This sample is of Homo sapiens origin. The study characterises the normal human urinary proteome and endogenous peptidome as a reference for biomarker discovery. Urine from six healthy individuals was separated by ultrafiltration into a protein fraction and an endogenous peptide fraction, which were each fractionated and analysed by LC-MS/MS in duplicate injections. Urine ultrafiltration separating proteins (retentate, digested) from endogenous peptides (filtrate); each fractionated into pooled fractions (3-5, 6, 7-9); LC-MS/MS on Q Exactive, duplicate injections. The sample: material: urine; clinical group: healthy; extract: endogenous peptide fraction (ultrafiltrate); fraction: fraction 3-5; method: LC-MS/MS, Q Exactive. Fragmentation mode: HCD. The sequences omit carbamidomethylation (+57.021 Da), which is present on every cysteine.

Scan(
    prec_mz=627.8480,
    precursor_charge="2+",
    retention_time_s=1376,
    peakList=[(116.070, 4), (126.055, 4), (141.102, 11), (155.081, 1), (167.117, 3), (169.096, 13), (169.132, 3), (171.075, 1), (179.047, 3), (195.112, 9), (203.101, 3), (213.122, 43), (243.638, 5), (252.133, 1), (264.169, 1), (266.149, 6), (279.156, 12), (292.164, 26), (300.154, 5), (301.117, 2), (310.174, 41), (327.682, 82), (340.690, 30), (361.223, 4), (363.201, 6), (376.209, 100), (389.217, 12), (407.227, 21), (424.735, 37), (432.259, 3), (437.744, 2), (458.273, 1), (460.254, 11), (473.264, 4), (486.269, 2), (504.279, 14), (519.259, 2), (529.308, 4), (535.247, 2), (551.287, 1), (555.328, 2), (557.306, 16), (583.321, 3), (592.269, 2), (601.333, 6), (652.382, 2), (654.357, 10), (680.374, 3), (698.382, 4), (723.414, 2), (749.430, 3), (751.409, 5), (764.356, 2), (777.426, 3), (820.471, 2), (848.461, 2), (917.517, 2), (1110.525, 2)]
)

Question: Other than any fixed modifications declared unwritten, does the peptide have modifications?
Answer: None to report.

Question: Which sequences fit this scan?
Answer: PAPPPPPPPPPPP
P(correct): 0.90
Also possible: APPPPPPPPPPPP, 0.10
Different peptides fit this precursor.

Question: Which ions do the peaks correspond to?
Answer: 116.07: y1 | 213.12: y2 | 310.17: y3 | 407.23: y4 | 504.28: y5 | 601.33: y6 | 698.38: y7 | 169.10: b2 | 266.15: b3 | 363.20: b4 | 460.25: b5 | 557.31: b6 | 654.36: b7 | 751.41: b8 | 848.46: b9 | 195.11: y2-18 | 292.16: y3-18 | 389.22: y4-18 | 141.10: a2 | 432.26: a5 | 529.31: a6 | 723.41: a8 | 820.47: a9 | 486.27: int PPPPP | 583.32: int PPPPPP

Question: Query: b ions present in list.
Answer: b2, b3, b4, b5, b6, b7, b8 and b9.

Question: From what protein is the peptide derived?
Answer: SKI family transcriptional corepressor 2 (SKOR2, Q2VWA4), residues 693 to 705; it is shared, with other genes numbering 1.

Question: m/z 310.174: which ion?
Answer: The ion y3 accounts for m/z 310.174: the last 3 residues (PPP), charge 1+.

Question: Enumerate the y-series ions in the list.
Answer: y1, y2, y3, y4, y5, y6 and y7.